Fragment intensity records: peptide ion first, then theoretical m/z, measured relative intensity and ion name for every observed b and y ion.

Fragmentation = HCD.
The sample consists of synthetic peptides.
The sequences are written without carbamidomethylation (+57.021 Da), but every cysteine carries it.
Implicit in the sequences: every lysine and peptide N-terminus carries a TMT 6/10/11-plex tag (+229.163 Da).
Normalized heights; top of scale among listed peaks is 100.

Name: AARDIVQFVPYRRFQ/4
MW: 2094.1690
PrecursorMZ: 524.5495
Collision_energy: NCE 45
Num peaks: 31
147.076 6 y1
264.676 7 b3^2
294.145 1 y2
301.207 12 b1
322.190 44 b4^2
372.244 11 b2
378.732 25 b5^2
428.266 56 b6^2
433.735 7 y6^2
450.246 5 y3
483.269 4 y7^2
492.295 100 b7^2
549.317 2 b12^3
556.804 10 y8^2
565.830 18 b8^2
575.318 3 y13^3
598.997 2 y14^3
601.351 4 b13^3
606.347 7 y4
615.364 5 b9^2
620.833 8 y9^2
643.372 2 b4
650.374 1 b14^3
670.367 7 y10^2
726.909 3 y11^2
756.457 2 b5
784.423 3 y12^2
855.525 5 b6
866.463 4 y6
983.584 6 b7
1130.652 2 b8

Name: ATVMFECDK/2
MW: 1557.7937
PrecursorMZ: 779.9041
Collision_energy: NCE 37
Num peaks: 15
301.207 52 b1
376.276 100 y1
402.255 72 b2
491.303 13 y2
501.323 65 b3
632.364 58 b4
651.333 33 y3
779.432 36 b5
908.475 26 b6
927.444 28 y5
1058.485 33 y6
1068.506 6 b7
1157.553 14 y7
1183.532 25 b8
1258.601 17 y8

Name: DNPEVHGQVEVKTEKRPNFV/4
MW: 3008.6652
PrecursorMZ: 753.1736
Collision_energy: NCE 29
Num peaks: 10
459.240 25 b2
461.235 50 b6^2
489.746 25 b7^2
553.775 25 b8^2
685.335 75 b4
742.763 100 y15^3
775.786 75 y16^3
784.404 75 b5
903.038 25 y11^2
1045.112 75 y14^2

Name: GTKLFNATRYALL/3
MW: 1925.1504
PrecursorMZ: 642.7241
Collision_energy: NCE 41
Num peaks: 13
132.102 14 y1
245.186 29 y2
373.252 46 b3^2
429.794 65 b4^2
503.328 49 b5^2
560.350 100 b6^2
595.869 54 b7^2
646.392 45 b8^2
805.975 21 b10^2
807.472 36 y7
820.490 35 y12^2
921.515 20 y8
1068.584 28 y9

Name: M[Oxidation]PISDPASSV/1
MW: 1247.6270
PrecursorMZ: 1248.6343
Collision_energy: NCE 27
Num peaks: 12
377.206 29 b1
460.240 9 y5
474.258 1 b2
575.267 1 y6
587.342 15 b3
674.374 8 b4
789.401 100 b5
872.436 34 y9
886.454 2 b6
957.491 7 b7
1044.523 6 b8
1131.555 6 b9

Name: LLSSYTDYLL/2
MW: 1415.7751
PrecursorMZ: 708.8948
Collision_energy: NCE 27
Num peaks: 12
132.102 2 y1
245.186 26 y2
343.254 2 b1
408.249 2 y3
456.338 5 b2
543.370 5 b3
630.402 12 b4
793.466 18 b5
894.513 8 b6
1009.540 100 b7
1172.604 57 b8
1285.688 3 b9

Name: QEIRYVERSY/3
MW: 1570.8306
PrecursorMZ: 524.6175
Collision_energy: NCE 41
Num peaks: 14
182.081 17 y1
269.113 11 y2
358.229 46 b1
378.732 17 b4^2
425.214 13 y3
460.264 11 b5^2
487.271 100 b2
509.798 10 b6^2
543.291 29 y8^2
554.257 18 y4
574.319 27 b7^2
600.355 17 b3
653.325 43 y5
816.389 45 y6

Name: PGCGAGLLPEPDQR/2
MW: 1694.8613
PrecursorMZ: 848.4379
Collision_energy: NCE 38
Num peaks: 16
175.119 12 y1
303.178 100 y2
384.244 4 b2
515.257 19 y4
544.275 4 b3
601.297 4 b4
672.334 5 b5
729.355 12 b6
741.353 7 y6
842.439 18 b7
854.437 2 y7
955.523 12 b8
1024.542 1 y9
1152.601 2 y11
1181.619 4 b10
1393.698 3 b12

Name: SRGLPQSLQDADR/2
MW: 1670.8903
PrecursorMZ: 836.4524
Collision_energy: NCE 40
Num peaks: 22
175.119 100 y1
290.146 3 y2
317.202 5 b1
361.183 54 y3
434.764 5 b6^2
473.303 5 b2
476.210 5 y4
478.280 11 b7^2
530.325 6 b3
598.851 5 b9^2
643.409 6 b4
656.365 17 b10^2
749.397 11 b12^2
804.385 5 y7
868.520 3 b6
955.552 4 b7
1029.496 16 y9
1068.636 4 b8
1196.695 4 b9
1199.601 10 y11
1311.722 18 b10
1497.786 11 b12

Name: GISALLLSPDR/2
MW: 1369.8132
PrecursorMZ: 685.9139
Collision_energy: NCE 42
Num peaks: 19
175.119 100 y1
287.192 37 b1
290.146 2 y2
387.199 16 y3
400.276 15 b2
474.231 9 y4
487.308 17 b3
558.345 43 b4
587.315 5 y5
671.429 54 b5
700.399 5 y6
784.513 28 b6
813.483 3 y7
884.520 3 y8
897.597 7 b7
971.552 7 y9
984.629 3 b8
1084.636 2 y10
1196.709 3 b10

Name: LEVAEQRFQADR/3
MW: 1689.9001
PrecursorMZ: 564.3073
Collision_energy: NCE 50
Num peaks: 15
175.119 97 y1
181.095 2 y3^2
290.146 7 y2
343.254 37 b1
361.183 11 y3
460.738 3 y7^2
472.297 100 b2
489.242 9 y4
525.260 2 y8^2
528.306 2 b7^2
571.365 36 b3
636.310 15 y5
642.402 18 b4
771.445 7 b5
899.504 2 b6